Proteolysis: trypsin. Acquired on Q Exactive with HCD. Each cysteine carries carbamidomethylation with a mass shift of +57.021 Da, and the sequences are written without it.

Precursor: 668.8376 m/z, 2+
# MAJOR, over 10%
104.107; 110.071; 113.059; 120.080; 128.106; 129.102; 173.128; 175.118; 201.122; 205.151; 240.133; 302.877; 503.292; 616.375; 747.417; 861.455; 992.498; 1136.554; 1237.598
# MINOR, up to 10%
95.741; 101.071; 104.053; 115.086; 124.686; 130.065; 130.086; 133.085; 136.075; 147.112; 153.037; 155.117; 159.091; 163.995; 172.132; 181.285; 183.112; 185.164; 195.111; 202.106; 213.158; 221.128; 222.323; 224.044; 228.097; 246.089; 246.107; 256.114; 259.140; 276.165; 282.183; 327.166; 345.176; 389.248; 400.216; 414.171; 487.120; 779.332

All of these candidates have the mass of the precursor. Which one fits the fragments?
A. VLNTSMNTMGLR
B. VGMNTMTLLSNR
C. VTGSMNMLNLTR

C - VTGSMNMLNLTR. b and y ions matched to peaks: 3 for A, 2 for B and 12 for C.

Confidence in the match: confident
Identified fragments: 1136.55 is y10, 173.13 is a2, 861.46 is y7, 616.38 is y5, 201.12 is b2, 747.42 is y6, 503.29 is y4, 992.50 is y8, 175.12 is y1, 1237.60 is y11, 240.13 is b3-H2O, 246.11 is int TGS, 104.05 is imm M, 276.17 is y2, 246.09 is int MN, 183.11 is b2-H2O, 345.18 is b4, 228.10 is int TGS-H2O, 389.25 is y3, 259.14 is y2-NH3, 327.17 is b4-H2O